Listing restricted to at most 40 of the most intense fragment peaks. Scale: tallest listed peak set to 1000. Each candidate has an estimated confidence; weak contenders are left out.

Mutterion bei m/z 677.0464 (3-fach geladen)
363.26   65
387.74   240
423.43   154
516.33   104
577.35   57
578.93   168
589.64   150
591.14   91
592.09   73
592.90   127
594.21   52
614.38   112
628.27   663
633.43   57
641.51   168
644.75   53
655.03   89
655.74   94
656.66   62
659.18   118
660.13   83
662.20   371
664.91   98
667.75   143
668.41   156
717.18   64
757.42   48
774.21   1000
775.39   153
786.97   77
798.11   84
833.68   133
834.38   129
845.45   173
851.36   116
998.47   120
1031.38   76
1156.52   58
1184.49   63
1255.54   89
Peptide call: K[Label:13C(6)]EDLVFIFWAPENAPLK[Label:13C(6)] (0.90)
Theoretical neutral mass: 2028.1123 Da
Mass error: +2.5 ppm
Matched intensity: 66%
Cleavages seen: 7 of 16
Species: Mus musculus
Order not shown by the fragments: K1-V5, F6-I7, P11-N13, P15-K17
Fragment matches: 774.21: y7 | 628.27: b10(2+) | 387.74: y7(2+) | 845.45: y8 | 423.43: y8(2+) | 775.39: y7 M+1 | 589.64: y10(2+) | 667.75: b11-H2O(2+) | 833.68: b14(2+) | 592.90: b9(2+) | 998.47: b8 | 659.18: y6-H2O | 851.36: b7 | 516.33: y9(2+) | 591.14: b5 | 1255.54: b10 | 798.11: b13(2+) | 1031.38: y9 | 363.26: y3 | 1184.49: b9 | 757.42: y7-NH3

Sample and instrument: Species sampled: Mus musculus. Cleaved with trypsin. Instrument used: LTQ Orbitrap. Expect fragment mass errors of up to 0.5 m/z.